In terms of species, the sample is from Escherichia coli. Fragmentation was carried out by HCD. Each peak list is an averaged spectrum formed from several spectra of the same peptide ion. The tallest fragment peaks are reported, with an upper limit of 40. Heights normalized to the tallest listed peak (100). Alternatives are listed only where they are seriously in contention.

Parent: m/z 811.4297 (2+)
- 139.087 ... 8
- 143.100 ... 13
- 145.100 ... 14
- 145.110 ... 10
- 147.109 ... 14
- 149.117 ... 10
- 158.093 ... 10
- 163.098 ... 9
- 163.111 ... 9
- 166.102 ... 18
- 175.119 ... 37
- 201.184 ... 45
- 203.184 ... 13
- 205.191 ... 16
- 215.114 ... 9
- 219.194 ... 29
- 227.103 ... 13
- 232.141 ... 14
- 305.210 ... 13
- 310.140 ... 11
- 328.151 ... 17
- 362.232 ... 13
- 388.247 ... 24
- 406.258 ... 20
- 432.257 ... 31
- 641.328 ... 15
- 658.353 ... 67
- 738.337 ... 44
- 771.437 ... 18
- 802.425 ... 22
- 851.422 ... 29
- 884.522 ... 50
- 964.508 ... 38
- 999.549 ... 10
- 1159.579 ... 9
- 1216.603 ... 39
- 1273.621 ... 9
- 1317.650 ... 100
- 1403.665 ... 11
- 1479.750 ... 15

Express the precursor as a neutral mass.
With 1.00728 as the proton mass, (m/z − 1.00728) × 2 = 1620.845 Da.

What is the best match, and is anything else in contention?
1) [iTRAQ8plex]-TGC[Carbamidomethyl]DLLPETVGR | very strong, 99%

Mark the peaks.
y1+ (175.119); y2+ (232.141); y4+ (432.257); y6+ (658.353); y7+ (771.437); y8+ (884.522); y9+ (999.549); y10+ (1159.579); y11+ (1216.603); b1+ (406.258); b4+ (738.337); b5+ (851.422); b6+ (964.508); y1-NH3+ (158.093); y2-NH3+ (215.114); y6-NH3+ (641.328); precursor-H2O++ (802.425); internal PE (227.103); internal PET-H2O (310.140); internal PET (328.151); intact tag (305.210)

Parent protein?
4-hydroxy-tetrahydrodipicolinate synthase (dapA, P0A6L2), residues 139 to 150.

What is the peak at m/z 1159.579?
m/z 1159.579 is due to y10+, that is, the last 10 residues (CDLLPETVGR), charge 1+.

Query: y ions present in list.
y1, y2, y4, y6, y7, y8, y9, y10 and y11.